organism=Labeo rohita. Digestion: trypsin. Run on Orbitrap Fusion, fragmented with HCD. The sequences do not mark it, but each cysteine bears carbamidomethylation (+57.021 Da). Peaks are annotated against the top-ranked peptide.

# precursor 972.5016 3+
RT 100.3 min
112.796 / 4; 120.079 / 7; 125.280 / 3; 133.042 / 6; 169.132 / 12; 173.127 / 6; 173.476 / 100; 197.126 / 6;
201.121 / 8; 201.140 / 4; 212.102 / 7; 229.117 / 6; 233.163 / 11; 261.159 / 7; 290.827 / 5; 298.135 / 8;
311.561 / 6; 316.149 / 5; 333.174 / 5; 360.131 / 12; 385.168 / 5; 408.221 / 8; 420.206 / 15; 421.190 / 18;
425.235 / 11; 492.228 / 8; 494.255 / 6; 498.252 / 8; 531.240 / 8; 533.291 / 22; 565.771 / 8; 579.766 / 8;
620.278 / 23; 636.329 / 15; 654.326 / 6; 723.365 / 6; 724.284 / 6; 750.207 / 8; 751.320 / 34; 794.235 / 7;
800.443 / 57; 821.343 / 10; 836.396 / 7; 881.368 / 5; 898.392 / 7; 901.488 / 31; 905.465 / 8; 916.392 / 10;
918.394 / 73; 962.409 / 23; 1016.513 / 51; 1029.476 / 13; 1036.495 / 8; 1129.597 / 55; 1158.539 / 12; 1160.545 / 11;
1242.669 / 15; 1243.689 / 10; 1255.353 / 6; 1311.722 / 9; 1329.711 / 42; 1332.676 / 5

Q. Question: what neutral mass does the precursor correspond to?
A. The expression (m/z − 1.00728) × 3 evaluates to 2914.483 Da.

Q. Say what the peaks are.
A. 120.08 imm. F; 133.04 imm. C(cam); 169.13 int. PV-CO; 173.13 int. SI-CO; 197.13 int. PV; 201.12 int. SI; 212.10 int. PN; 229.12 int. LD; 233.16 a2; 261.16 b2; 316.15 y3-NH3; 333.17 y3; 360.13 int. CAQ; 408.22 int. PNPV; 420.21 y4; 421.19 b3; 425.24 int. PVLD; 492.23 b4; 533.29 y5; 620.28 b5; 636.33 int. PNPVLD; 751.32 b6; 800.44 y8; 901.49 y9; 962.41 b8; 1016.51 y10; 1129.60 y11; 1158.54 b10; 1242.67 y12; 1311.72 y13-H2O; 1329.71 y13

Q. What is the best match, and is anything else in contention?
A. FICAQMPNPVLDSISIIDTPGILSGEK
P(correct): 99%

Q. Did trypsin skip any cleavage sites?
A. It has none.

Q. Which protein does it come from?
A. EH domain-containing protein 1 (ROHU_012167, A0A498LIP3), residues 135 to 161 (shared; other genes: 1).